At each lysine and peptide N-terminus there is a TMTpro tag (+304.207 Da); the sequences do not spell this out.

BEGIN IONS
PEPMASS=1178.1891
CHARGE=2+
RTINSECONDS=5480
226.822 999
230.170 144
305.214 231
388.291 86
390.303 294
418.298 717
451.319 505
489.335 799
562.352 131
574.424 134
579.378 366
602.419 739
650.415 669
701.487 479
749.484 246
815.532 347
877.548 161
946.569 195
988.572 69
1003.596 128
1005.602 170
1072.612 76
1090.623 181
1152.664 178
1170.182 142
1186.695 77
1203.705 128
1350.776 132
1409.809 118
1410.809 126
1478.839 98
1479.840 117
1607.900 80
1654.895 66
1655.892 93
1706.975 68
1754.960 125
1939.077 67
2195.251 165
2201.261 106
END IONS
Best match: IAIVNMGSLFQQVAQK, high, 99%
Modified residues: only the fixed ones | Molecular formula: C94[13C]14H181N23[15N]4O28S | Monoisotopic mass: 2354.3641 Da | Matched intensity: 79% | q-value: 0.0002 | Order not shown by the fragments: none
Peak assignments: 305.214 cleaved tag; 390.303 a1; 418.298 b1; 451.319 y1; 489.335 b2; 562.352 y2-NH3; 574.424 a3; 579.378 y2; 602.419 b3; 650.415 y3; 701.487 b4; 749.484 y4; 815.532 b5; 877.548 y5; 946.569 b6; 988.572 y6-NH3; 1003.596 b7; 1005.602 y6; 1072.612 b8-H2O; 1090.623 b8; 1152.664 y7; 1203.705 b9; 1350.776 b10; 1409.809 y10; 1410.809 y10 iso1; 1478.839 b11; 1479.840 b11 iso1; 1654.895 y12; 1655.892 y12 iso1

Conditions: The digesting enzyme was trypsin. MS instrument: Orbitrap Fusion Lumos.